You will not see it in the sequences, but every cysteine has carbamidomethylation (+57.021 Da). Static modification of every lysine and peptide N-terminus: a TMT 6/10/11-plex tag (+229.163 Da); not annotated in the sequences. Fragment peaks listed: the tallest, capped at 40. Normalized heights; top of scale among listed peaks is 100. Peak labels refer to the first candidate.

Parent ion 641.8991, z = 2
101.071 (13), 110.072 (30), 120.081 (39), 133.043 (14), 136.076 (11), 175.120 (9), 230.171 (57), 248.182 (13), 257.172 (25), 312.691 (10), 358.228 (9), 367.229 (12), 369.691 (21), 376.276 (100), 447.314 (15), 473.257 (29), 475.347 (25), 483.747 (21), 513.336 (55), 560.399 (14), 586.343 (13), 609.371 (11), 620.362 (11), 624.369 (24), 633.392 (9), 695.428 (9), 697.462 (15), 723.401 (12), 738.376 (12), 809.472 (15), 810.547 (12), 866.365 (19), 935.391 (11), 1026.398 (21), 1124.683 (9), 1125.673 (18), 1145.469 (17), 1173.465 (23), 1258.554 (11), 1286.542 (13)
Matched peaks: 376.276 = y1, 447.314 = y2, 560.399 = y3, 697.462 = y4, 810.547 = y5, 358.228 = b1, 473.257 = b2, 586.343 = b3, 723.401 = b4, 633.392 = p-17^2+, 101.071 = imm Q, 110.072 = imm H, 230.171 = whole tag
Call: QDIHLAK, very high, 99%
PTMs: only the fixed ones; Precursor error: +2.0 ppm; Explained intensity: 41%; Backbone bonds with an ion: 6 of 6; Measured neutral mass: 1281.784 Da; Order not shown by the fragments: none

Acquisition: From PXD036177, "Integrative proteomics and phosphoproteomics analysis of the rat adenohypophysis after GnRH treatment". The specimen is from Rattus norvegicus. Sample details: material: adenohypophysis; multiplexed conditions: negative control and GnRH (gonadorelin) treated. The protease used was trypsin. Instrument = Q Exactive HF; fragmentation = HCD.